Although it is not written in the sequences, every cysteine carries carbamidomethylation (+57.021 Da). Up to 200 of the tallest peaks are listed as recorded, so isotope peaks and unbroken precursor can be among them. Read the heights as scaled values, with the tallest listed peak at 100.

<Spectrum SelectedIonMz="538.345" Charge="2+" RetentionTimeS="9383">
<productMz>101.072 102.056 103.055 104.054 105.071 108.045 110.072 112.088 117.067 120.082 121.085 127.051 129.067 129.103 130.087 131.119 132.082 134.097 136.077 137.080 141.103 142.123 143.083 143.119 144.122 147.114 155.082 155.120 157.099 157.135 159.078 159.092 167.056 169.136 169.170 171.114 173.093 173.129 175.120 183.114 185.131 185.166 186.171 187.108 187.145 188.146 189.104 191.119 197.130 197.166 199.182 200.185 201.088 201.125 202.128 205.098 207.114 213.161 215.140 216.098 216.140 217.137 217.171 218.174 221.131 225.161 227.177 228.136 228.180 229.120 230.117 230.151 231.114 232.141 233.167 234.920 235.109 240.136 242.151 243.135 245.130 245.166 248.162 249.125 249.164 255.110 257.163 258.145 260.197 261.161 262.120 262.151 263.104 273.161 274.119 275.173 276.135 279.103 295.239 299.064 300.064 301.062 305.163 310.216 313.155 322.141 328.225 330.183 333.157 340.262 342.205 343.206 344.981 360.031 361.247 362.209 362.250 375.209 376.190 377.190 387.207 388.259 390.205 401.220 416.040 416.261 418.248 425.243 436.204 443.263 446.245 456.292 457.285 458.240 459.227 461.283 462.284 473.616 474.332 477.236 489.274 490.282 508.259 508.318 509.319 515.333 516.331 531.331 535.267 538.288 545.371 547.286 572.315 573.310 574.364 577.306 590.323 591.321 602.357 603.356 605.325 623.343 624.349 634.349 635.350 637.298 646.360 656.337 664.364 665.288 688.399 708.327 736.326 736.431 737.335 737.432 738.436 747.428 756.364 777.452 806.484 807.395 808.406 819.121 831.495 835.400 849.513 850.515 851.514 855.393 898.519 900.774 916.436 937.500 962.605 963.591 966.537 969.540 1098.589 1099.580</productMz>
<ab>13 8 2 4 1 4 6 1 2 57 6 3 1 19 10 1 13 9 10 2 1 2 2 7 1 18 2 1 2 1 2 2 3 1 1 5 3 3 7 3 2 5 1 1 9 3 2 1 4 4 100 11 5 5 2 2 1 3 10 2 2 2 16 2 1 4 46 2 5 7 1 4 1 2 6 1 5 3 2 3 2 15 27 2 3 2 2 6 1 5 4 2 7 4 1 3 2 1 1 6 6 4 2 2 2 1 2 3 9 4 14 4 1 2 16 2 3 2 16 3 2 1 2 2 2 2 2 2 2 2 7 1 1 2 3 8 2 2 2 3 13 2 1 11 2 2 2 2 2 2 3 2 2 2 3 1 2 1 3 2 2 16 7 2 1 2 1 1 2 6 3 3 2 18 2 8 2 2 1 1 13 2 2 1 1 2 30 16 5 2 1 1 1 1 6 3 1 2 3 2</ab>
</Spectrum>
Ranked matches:
* LLLIDFLTK [99%]
Modified residues: none
Formula: C53H90N10O13
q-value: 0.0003
Source protein: Serine/threonine protein kinase (YAK1, A0A1D8PH81)
Annotated peaks:
147.114	y1
248.162	y2
361.247	y3
508.318	y4
623.343	y5
736.431	y6
849.513	y7
962.605	y8
227.177	b2
340.262	b3
129.103	y1-H2O
130.087	y1-NH3
230.151	y2-H2O
831.495	y7-H2O
199.182	a2
187.145	int. LT-CO
197.130	int. LT-H2O
201.125	int. ID-CO
215.140	int. LT
229.120	int. ID
233.167	int. FL-CO
235.109	int. DF-CO
261.161	int. FL
263.104	int. DF
342.205	int. LID
362.209	int. FLT
376.190	int. IDF
477.236	int. DFLT
489.274	int. LIDF
120.082	immonium F
121.085	immonium F iso1
200.185	a2 iso1
202.128	int. ID-CO iso1
228.180	b2 iso1
249.164	y2 iso1
343.206	int. LID iso1
362.250	y3 iso1
377.190	int. IDF iso1
490.282	int. LIDF iso1
509.319	y4 iso1
624.349	y5 iso1
737.432	y6 iso1
738.436	y6 iso2
850.515	y7 iso1
851.514	y7 iso2

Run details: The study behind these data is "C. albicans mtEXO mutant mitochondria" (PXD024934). Species of origin: Candida albicans. Recorded for this sample: material: isolated mitochondria; extract: FASP trypsin digest. Cleavage enzyme: trypsin. Recorded with HCD fragmentation (instrument: LTQ Orbitrap Elite).